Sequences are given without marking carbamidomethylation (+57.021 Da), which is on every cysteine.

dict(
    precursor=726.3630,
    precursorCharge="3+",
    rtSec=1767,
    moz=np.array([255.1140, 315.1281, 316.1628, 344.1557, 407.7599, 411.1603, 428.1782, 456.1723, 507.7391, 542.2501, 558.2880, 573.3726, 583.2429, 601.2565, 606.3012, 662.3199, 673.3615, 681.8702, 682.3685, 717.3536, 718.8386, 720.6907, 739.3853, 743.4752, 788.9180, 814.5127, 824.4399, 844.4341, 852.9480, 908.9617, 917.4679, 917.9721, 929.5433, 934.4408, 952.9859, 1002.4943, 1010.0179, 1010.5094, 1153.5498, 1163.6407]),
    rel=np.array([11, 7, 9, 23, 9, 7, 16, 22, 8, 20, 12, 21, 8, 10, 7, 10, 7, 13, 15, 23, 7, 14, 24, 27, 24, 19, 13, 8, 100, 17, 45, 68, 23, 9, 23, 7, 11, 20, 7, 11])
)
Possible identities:
1. GTNAEGAVDQASFDAGIANIKK	99%
Mods: none
Calculated monoisotopic mass: 2176.0760 Da
Share of listed intensity explained: 78%
Cleavages seen: 13 of 21
Precursor neutral mass: 2176.067 Da
Order taken from the database: G1-T2, Q10-A11, S12-F13, G16-I17, A18-K22
Assignments: 852.9480 -> y17++, 917.9721 -> y18++ M+1, 917.4679 -> y18++, 743.4752 -> y7, 788.9180 -> y15++, 739.3853 -> y14++, 952.9859 -> y19++, 344.1557 -> b4, 929.5433 -> y9, 456.1723 -> b5-NH3, 573.3726 -> y5, 814.5127 -> y8, 908.9617 -> y18-NH3++, 682.3685 -> y13++ M+1, 720.6907 -> precursor-NH3+++, 681.8702 -> y13++, 824.4399 -> y16++, 1163.6407 -> y11, 1010.0179 -> y20++, 601.2565 -> b7, 316.1628 -> a4, 407.7599 -> y8++, 583.2429 -> b7-H2O, 844.4341 -> y17-NH3++, 673.3615 -> y13-NH3++, 315.1281 -> int. NAE

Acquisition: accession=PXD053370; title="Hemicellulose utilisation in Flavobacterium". The sample is from Flavobacterium sp. F52. The sample: strain: DSM2064 (UW101); material: whole cells; medium: minimal A medium with xyloglucan. The proteins had been digested by trypsin. Tandem mass spectra were obtained on Orbitrap Fusion.